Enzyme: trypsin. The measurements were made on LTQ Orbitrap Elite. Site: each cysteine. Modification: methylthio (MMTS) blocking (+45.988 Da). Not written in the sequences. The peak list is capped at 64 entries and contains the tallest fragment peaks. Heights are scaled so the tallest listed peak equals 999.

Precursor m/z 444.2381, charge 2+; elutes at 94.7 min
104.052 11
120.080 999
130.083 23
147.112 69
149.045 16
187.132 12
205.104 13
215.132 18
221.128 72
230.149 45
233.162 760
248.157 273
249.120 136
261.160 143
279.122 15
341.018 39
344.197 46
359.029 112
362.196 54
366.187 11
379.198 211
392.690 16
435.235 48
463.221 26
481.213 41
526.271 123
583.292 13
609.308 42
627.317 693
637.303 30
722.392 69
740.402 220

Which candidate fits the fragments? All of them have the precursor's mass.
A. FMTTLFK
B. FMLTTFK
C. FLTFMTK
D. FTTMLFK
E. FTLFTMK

Candidate C, FLTFMTK. Compare the matched b and y ions: 4 for A, 3 for B, 7 for C, 4 for D and 5 for E.

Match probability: 99%
What each peak is: y1 +K (147.112); y2 +T (248.157); y3 +M (379.198); y4 +F (526.271); y5 +T (627.317); y6 +L (740.402); b2 +FL (261.160); y2-H2O (230.149); y5-H2O (609.308); y6-H2O (722.392); y6-NH3²⁺ (362.196); b3-H2O (344.197); a2 (233.162); prec-H2O²⁺ (435.235); int. TFMT (481.213); imm(M) (104.052); imm(F) (120.080)